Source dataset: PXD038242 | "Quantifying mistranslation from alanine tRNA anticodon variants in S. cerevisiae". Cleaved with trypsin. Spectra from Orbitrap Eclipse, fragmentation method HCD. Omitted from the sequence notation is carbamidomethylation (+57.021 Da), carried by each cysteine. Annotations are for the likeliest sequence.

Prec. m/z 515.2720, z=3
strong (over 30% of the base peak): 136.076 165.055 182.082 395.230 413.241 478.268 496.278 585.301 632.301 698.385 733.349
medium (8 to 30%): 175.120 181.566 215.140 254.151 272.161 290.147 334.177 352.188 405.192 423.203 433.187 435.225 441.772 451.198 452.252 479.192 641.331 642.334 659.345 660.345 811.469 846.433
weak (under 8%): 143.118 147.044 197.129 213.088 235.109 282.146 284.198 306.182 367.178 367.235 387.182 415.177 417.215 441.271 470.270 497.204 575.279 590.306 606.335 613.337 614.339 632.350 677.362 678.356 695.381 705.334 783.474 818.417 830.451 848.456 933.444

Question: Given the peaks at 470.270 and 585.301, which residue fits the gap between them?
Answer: Spacing 115.031 -> aspartate (D), residue mass 115.027.

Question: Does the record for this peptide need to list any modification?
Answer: Yes (acetylation on K10).

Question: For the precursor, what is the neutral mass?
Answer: Evaluating 3 × (m/z − 1.00728) gives 1542.794 Da.

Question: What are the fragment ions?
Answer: 585.301: b5; 733.349: y6; 698.385: b6; 632.301: y5; 413.241: internal AIDI; 290.147: y2; 272.161: internal ITG; 811.469: b7; 175.120: y1; 254.151: internal ITG-H2O; 846.433: y7; 575.279: y4; 783.474: a7; 143.118: immonium K(ac); 470.270: b4; 367.178: y6++

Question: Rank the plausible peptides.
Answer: REAIDIITGK[Acetyl]DDR
ID confidence: 90%